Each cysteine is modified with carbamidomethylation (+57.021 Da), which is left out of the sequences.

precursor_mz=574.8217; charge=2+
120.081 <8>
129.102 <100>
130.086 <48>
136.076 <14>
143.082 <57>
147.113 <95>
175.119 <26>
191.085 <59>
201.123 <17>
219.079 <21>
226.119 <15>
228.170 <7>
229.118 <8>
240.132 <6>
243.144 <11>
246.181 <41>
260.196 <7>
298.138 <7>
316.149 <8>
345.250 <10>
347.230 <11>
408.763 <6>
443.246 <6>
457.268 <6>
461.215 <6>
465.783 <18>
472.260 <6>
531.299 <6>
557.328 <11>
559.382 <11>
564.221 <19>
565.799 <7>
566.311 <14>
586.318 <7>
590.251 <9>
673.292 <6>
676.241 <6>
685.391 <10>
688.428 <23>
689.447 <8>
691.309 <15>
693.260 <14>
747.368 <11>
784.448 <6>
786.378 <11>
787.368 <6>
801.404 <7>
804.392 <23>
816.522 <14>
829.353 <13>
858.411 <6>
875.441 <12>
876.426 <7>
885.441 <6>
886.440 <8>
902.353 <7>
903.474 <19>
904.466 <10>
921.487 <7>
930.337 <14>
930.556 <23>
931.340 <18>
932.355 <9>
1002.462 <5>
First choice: SMNKETIVVK
Confidence in the match: secure, 99%
Chemical formula: C49H89N13O16S
Monoisotopic mass: 1147.6271 Da
Mass error: +1.5 ppm
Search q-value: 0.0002
Neutral mass: 1147.629 Da
Assigned peaks:
y1-H2O: 129.102
y1: 147.113
a2: 191.085
y1-NH3: 130.086
y2: 246.181
y8: 930.556
b7: 804.392
y6: 688.428
b2: 219.079
b8: 903.474
y8^2+: 465.783
b6: 691.309
precursor-NH3^2+: 566.311
y7: 816.522
b7-H2O: 786.378
internal-NK: 243.144
y5: 559.382
y3: 345.250
b5: 590.251
b8-NH3: 886.440
y2-H2O: 228.170
b8-H2O: 885.441
b7-NH3: 787.368
y9^2+: 531.299
y8-NH3^2+: 457.268
y7^2+: 408.763
b4: 461.215
b6-H2O: 673.292

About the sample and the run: Conditions of this sample: organism: Metallosphaera javensis and Candidatus Micrarchaeota ARM-1; material: whole cells; treatment: co-culture with symbiont ARM-1. Digestion: trypsin. The peptide ions were fragmented by HCD; the mass spectrometer was Orbitrap Exploris 480.